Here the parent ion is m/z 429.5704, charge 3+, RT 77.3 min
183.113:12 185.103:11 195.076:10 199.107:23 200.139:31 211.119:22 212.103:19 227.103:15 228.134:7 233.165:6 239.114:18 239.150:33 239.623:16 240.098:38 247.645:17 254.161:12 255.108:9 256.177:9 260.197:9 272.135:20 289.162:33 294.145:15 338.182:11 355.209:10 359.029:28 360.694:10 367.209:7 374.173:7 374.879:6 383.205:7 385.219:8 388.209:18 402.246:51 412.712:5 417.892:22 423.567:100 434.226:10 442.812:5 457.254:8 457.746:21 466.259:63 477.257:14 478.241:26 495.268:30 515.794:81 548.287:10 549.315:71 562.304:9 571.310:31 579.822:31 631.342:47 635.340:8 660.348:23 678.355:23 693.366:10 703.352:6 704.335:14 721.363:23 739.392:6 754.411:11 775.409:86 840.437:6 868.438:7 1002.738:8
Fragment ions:
289.16  y2
402.25  y3
549.32  y4
678.36  y5
775.41  y6
388.21  y6^2
466.26  y7^2
515.79  y8^2
579.82  y9^2
272.14  y2-NH3
385.22  y3-NH3
660.35  y5-H2O
457.25  y7-H2O^2
457.75  y7-NH3^2
571.31  y9-NH3^2
239.11  b2-H2O
240.10  b2-NH3
338.18  b3-H2O
495.27  b4-NH3
247.65  b4-H2O^2
721.36  b6-NH3
360.69  b6-H2O^2
868.44  b7-NH3
434.23  b7-H2O^2
548.29  b9-NH3^2
423.57  precursor-H2O^3
199.11  PE-CO internal
200.14  QV-CO internal
227.10  PE internal
228.13  QV internal
254.16  RP internal
256.18  VR internal
374.17  PEF internal
383.21  RPE internal
Likeliest peptide: QQVRPEFLNR
Reliability: confident
Modifications: none; Monoisotopic mass: 1285.6891 Da; Precursor mass error: +0.2 ppm; Matched intensity: 70%; Cleavages seen: 8 of 9; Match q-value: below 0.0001; From protein: Probable chaperone protein ClpB 1 (clpB1, Q8KG79); Taxon: Chlorobaculum tepidum; Order not shown by the fragments: N9-R10

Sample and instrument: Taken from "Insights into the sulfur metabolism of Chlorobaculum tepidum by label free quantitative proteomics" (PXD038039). The sample is from Chlorobaculum tepidum TLS. The protein sample was treated with trypsin for digestion. The experiment used HCD for fragmentation.